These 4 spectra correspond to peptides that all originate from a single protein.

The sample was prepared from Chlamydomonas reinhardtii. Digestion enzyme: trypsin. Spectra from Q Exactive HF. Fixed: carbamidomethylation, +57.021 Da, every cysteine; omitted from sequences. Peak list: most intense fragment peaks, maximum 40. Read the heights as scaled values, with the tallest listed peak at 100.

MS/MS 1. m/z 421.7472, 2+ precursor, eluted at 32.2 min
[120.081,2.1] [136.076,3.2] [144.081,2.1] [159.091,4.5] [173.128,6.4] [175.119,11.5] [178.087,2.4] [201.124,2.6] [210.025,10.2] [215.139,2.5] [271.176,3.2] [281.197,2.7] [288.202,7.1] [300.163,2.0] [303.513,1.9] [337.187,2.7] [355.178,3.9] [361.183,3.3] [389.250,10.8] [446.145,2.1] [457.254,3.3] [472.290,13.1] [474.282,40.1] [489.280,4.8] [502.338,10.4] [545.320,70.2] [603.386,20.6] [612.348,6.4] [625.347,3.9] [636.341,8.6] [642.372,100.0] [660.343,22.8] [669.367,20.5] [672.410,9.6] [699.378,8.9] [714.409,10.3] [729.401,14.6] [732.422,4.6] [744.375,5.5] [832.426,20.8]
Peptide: LSPAWLR
Probability correct: 0.99
Ions assigned:
mz,ion
159.091,immonium W
173.128,a2
175.119,y1
201.124,b2
271.176,y2-NH3
288.202,y2
355.178,internal PAW
457.254,y3-NH3
474.282,y3
545.320,y4
625.347,y5-NH3
642.372,y5
729.401,y6

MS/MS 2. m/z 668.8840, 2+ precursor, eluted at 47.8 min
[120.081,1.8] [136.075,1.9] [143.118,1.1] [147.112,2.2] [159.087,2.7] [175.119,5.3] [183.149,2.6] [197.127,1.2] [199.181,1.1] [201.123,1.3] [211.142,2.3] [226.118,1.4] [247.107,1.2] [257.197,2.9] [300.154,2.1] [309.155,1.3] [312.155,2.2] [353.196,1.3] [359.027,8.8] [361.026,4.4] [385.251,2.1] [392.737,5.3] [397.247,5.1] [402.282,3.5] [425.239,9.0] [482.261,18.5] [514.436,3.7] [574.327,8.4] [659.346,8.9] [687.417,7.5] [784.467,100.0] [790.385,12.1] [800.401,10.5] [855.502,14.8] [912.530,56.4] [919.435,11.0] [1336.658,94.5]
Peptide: (-17.03)-QSLLGAPLGDVKR
Probability correct: 0.99
Ions assigned:
mz,ion
175.119,y1
183.149,internal PL-CO
201.123,internal SL
211.142,internal PL
226.118,internal GAP
312.155,b3
385.251,y3-NH3
392.737,y7 2+
397.247,a4
402.282,y3
425.239,b4
482.261,b5
574.327,y5
687.417,y6
784.467,y7
855.502,y8
912.530,y9

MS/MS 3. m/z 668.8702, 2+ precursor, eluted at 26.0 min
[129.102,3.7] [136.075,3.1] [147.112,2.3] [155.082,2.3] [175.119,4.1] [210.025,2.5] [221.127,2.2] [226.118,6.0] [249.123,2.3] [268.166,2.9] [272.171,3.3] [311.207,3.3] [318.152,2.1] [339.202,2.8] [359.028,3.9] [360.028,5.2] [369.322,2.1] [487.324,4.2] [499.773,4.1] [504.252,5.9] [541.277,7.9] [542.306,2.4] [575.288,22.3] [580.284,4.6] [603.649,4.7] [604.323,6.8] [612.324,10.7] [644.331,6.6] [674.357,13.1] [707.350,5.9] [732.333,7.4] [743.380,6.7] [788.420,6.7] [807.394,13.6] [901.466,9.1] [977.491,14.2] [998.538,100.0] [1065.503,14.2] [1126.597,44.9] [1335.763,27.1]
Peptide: IPGAPNLVAASGGGR
Probability correct: 0.99
Ions assigned:
mz,ion
155.082,internal PG
175.119,y1
226.118,internal PGA
268.166,b3
311.207,a4
339.202,b4
499.773,y11 2+
504.252,y6
575.288,y7
612.324,y14 2+
674.357,y8
998.538,y11
1126.597,y13

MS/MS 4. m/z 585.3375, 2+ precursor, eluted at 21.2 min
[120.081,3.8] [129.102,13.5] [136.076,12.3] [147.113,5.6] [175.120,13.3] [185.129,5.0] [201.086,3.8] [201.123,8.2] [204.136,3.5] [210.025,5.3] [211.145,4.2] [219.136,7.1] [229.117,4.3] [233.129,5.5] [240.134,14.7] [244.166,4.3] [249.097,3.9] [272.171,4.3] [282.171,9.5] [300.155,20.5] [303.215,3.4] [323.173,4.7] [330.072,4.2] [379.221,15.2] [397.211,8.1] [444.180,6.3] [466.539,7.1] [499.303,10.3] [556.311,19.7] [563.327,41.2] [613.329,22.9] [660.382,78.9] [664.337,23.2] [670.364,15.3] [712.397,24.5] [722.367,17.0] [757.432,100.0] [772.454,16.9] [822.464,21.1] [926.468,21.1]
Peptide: IADLPPPPPPR
Probability correct: 0.99
Ions assigned:
mz,ion
175.120,y1
185.129,b2
201.123,internal DL-CO
211.145,internal LP
229.117,internal DL
272.171,y2
282.171,y5 2+
300.155,b3
379.221,y7 2+
397.211,internal ADLP
563.327,y5
660.382,y6
757.432,y7

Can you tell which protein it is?
Uncharacterized protein (CHLRE_17g712300v5, A0A2K3CPR2).

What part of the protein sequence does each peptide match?
IPGAPNLVAASGGGR (448-462), QSLLGAPLGDVKR (465-477), IADLPPPPPPR (685-695), LSPAWLR (855-861).

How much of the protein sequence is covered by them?
46 out of 995 residues (5%).